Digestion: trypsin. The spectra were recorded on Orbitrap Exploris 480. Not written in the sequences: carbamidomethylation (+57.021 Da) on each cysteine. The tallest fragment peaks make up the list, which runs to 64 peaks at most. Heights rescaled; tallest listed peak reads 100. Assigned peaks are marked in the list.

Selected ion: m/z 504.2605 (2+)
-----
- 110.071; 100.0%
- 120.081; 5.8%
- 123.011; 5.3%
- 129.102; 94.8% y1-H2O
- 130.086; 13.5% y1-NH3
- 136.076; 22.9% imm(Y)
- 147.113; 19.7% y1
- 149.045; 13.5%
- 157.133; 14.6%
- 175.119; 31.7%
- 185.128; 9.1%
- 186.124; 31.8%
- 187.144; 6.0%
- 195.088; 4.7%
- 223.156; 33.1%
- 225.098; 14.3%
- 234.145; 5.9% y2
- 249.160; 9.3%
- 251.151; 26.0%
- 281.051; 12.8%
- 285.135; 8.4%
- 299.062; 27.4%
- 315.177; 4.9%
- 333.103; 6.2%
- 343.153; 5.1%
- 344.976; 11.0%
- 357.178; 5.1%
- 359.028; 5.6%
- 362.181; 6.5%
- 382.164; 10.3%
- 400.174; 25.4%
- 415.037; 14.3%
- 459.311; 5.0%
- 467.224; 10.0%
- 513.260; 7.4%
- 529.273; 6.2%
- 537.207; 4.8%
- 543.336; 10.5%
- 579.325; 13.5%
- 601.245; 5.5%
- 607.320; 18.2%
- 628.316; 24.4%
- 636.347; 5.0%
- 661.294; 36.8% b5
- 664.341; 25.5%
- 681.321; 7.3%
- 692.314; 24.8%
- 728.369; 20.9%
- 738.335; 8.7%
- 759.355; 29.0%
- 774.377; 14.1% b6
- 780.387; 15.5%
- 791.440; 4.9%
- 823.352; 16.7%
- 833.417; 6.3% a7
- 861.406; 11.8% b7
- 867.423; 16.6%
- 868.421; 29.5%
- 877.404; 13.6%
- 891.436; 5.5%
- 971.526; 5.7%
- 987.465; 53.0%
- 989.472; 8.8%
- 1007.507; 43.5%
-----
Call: YERPDLSK
Estimated probability: 90%
Elemental formula: C44H70N12O15
Error: -1.9 ppm
Bonds covered: 3 of 7
Order not shown by the fragments: Y1-D5